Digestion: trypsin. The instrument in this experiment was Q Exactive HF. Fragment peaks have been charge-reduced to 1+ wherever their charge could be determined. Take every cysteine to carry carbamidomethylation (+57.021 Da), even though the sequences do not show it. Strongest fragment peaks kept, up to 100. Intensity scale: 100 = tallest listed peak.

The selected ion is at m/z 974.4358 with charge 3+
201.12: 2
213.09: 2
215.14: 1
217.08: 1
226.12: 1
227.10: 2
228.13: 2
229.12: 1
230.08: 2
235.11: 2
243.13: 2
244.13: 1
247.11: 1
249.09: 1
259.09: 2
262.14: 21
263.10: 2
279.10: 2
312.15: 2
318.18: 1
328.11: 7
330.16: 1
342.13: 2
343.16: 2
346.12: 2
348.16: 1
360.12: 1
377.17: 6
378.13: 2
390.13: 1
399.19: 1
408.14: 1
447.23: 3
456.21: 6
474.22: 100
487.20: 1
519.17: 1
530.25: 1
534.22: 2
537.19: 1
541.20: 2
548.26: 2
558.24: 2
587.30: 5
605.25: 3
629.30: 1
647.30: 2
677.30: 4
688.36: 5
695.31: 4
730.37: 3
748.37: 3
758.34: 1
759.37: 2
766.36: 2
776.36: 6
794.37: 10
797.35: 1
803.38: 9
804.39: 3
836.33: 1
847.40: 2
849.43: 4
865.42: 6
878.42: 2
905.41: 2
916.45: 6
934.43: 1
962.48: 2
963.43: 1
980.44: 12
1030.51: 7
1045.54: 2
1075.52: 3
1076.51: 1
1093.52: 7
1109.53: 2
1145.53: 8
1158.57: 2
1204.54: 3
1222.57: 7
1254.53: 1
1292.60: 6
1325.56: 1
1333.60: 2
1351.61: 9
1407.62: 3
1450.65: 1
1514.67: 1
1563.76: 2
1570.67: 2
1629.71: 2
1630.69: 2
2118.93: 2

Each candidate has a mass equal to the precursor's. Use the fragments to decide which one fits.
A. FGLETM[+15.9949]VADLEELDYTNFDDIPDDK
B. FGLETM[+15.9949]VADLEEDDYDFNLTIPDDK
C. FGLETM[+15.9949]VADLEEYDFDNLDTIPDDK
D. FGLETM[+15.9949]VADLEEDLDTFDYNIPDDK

It is C, FGLETM[+15.9949]VADLEEYDFDNLDTIPDDK. b and y ions matched to peaks: 14 for A, 15 for B, 24 for C and 14 for D.

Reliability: confident, 99%
Annotation: 474.22 = y4 | 262.14 = y2 | 980.44 = b9 | 794.37 = b7 | 803.38 = y7 | 1351.61 = b12 | 1145.53 = y10 | 1093.52 = b10 | 1030.51 = y9 | 328.11 = internal PDD | 1222.57 = b11 | 865.42 = b8 | 456.21 = y4-H2O | 377.17 = y3 | 776.36 = b7-H2O | 916.45 = y8 | 1292.60 = y11 | 587.30 = y5 | 688.36 = y6 | 677.30 = b6-H2O | 695.31 = b6 | 447.23 = b4 | 1407.62 = y12 | 1204.54 = b11-H2O | 1075.52 = b10-H2O | 279.10 = internal YD | 847.40 = b8-H2O | 343.16 = internal DNL | 1333.60 = b12-H2O | 1629.71 = b14 | 1570.67 = y13 | 259.09 = internal EE | 243.13 = internal LE | 312.15 = internal LDT-H2O | 263.10 = internal DF | 2118.93 = b18 | 201.12 = internal DL-CO | 378.13 = internal ETM[+15.9949] | 228.13 = internal NL | 235.11 = internal DF-CO | 230.08 = internal DN | 1158.57 = b11-CH4SO | 213.09 = internal PD | 487.20 = internal DLEE | 229.12 = internal DL | 408.14 = internal EYD | 390.13 = internal EYD-H2O | 360.12 = internal ETM[+15.9949]-H2O | 244.13 = y2-H2O | 330.16 = internal LDT | 1514.67 = b13 | 217.08 = internal DT | 348.16 = internal TM[+15.9949]V | 318.18 = b3 | 215.14 = internal TI | 249.09 = internal TM[+15.9949] | 537.19 = internal EEYD